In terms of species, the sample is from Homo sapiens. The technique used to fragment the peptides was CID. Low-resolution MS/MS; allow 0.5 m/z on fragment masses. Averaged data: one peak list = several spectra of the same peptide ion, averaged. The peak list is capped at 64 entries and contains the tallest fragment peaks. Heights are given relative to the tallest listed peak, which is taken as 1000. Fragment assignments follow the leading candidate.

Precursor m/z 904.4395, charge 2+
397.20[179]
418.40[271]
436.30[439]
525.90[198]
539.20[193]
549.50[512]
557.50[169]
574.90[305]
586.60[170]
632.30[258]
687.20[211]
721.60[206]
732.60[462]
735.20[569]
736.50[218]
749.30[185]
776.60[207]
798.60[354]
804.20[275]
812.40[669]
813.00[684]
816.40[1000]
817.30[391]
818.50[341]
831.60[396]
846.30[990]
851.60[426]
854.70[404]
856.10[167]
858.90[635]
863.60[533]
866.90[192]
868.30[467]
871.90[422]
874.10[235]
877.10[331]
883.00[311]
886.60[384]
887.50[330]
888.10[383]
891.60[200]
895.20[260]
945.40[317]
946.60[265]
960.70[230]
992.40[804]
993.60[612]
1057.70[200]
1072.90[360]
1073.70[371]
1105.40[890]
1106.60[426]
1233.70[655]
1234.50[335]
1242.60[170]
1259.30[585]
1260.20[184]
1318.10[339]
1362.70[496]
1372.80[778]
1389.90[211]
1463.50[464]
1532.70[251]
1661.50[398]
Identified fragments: 436.30 y3; 735.20 y5; 863.60 y6; 992.40 y7; 1105.40 y8; 1233.70 y9; 1362.70 y10; 1463.50 y11; 732.60 y11++; 812.40 y12++; 816.40 b7; 945.40 b8; 1073.70 b9; 1372.80 b11; 1532.70 b12; 831.60 b13++; 1242.60 b10-NH3; 895.20 precursor-H2O++; 817.30 b7 isotope; 993.60 y7 isotope; 1106.60 y8 isotope; 1234.50 y9 isotope
Rank 1: ALC[Carbamidomethyl]TEKLEQWLC[Carbamidomethyl]EK (very strong, 99%)
Molecular formula: C78H126N20O25S2
Explained intensity: 45%
Bonds covered: 11 of 13
Protein match: Alpha-lactalbumin (LALBA, P00709)
Species: Homo sapiens
Order not fixed by the main ion series: A1-L2, W10-L11